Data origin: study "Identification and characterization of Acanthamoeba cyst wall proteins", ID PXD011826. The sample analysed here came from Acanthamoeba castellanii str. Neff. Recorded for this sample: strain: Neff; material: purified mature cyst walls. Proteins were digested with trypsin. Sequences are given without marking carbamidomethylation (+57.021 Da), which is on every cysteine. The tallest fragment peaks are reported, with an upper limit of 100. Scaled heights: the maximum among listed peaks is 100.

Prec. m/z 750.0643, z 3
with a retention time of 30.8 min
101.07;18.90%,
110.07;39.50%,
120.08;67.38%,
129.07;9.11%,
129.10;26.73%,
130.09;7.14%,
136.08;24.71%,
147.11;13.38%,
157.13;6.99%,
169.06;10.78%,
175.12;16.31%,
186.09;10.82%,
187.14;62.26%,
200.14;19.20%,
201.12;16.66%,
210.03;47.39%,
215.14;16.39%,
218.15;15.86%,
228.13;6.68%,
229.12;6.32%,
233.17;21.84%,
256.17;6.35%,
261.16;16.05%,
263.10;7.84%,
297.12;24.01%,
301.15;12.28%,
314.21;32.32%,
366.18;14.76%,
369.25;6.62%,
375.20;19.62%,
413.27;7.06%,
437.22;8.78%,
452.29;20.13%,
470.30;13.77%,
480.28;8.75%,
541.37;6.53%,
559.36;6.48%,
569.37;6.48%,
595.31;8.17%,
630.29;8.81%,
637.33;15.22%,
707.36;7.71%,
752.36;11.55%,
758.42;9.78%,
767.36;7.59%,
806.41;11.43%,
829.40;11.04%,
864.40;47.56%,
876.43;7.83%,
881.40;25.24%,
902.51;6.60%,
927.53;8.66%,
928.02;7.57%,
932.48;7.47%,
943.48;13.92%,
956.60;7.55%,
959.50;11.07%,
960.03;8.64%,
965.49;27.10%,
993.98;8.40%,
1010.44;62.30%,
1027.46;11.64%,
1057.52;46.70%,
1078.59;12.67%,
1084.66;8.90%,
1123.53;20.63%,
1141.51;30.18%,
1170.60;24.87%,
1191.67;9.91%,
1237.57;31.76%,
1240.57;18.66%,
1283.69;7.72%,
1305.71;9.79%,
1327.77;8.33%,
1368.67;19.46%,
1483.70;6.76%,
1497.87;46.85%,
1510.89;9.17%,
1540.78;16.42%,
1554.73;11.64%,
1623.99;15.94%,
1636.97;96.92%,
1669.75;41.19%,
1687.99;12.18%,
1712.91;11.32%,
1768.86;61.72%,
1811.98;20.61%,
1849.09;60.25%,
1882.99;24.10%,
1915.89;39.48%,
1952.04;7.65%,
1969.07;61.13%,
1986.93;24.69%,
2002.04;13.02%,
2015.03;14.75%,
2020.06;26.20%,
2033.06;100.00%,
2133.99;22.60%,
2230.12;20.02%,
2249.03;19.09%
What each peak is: 147.11 [y1 +K]; 218.15 [y2 +A]; 480.28 [y4 +YV]; 595.31 [y5 +D]; 965.49 [y8 +EQI]; 1078.59 [y9 +I]; 1191.67 [y10 +L]; 1305.71 [y11 +N]; 1712.91 [y15]; 1811.98 [y16 +V]; 1882.99 [y17 +A]; 2020.06 [y18 +H]; 229.12 [b2 +ID]; 366.18 [b3 +H]; 437.22 [b4 +A]; 707.36 [b7 +VGN]; 806.41 [b8 +V]; 943.48 [b9 +H]; 1057.52 [b10 +N]; 1170.60 [b11 +L]; 1283.69 [b12 +I]; 1540.78 [b14 +EQ]; 129.10 [y1-H2O]; 130.09 [y1-NH3]; 200.14 [y2-H2O]; 2002.04 [y18-H2O]; 876.43 [b16-NH3++]; 201.12 [a2]; 228.13 [internal-AVG]; 101.07 [Q immonium]; 110.07 [H immonium]; 136.08 [Y immonium]
Best match: IDHAVGNVHNLIEQIDYVAK (confident)
Theoretical neutral mass: 2247.1648 Da
Matched intensity: 25%
Source protein: 4-hydroxyphenylpyruvate dioxygenase (ACA1_290240, L8HJ93)
Measured neutral mass: 2247.171 Da
Stretches of unproven order: I1-D2, G6-N7, E13-Q14, Y17-V18
Probable second peptide in the scan: VSNVGGVPVLDKQGQLVGIITR/3 at m/z 750.44, with 175.12 [y1]; 301.15 [b3]; 559.36 [y5]; 1327.77 [y12]; 1636.97 [y15]